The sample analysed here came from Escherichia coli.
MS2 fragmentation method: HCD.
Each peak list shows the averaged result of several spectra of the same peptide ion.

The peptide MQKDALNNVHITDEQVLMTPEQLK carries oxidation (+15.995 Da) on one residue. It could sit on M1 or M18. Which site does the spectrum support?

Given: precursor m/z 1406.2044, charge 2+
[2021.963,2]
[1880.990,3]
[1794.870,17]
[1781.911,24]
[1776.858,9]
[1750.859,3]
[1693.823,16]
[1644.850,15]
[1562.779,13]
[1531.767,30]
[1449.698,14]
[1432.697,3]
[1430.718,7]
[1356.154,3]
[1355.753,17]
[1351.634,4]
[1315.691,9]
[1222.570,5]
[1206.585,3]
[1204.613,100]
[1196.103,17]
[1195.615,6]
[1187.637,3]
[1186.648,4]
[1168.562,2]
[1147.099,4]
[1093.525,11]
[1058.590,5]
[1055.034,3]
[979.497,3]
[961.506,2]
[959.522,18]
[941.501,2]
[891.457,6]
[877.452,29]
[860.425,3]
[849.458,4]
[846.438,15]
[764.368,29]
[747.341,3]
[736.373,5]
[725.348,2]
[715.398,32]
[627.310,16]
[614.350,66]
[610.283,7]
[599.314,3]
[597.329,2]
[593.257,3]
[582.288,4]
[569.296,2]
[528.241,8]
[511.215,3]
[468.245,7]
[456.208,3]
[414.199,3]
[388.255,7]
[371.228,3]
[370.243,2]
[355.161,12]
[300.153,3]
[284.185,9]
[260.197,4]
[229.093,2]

The site of modification is M1; the peptide is M[Oxidation]QKDALNNVHITDEQVLMTPEQLK. ion(s): y(21)++ at 1204.613, y(13) at 1531.767 and y(15) at 1781.911 | fits: M1 | does not fit: M18.

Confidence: 0.99
Fragment annotation:
y(2)	260.20
y(3)	388.26
y(5)	614.35
y(6)	715.40
y(7)	846.44
y(8)	959.52
y(9)	1058.59
y(10)	1186.65
y(11)	1315.69
y(12)	1430.72
y(13)	1531.77
y(14)	1644.85
y(15)	1781.91
y(15)++	891.46
y(16)	1880.99
y(18)++	1055.03
y(20)++	1147.10
y(21)++	1204.61
y(3)-H2O	370.24
y(3)-NH3	371.23
y(5)-NH3	597.33
y(21)-H2O++	1195.62
y(21)-NH3++	1196.10
internal NN	229.09
internal DAL	300.15
internal PEQ	355.16
internal DALN	414.20
internal TPEQ	456.21
internal PEQL	468.25
y(10) M+1	1187.64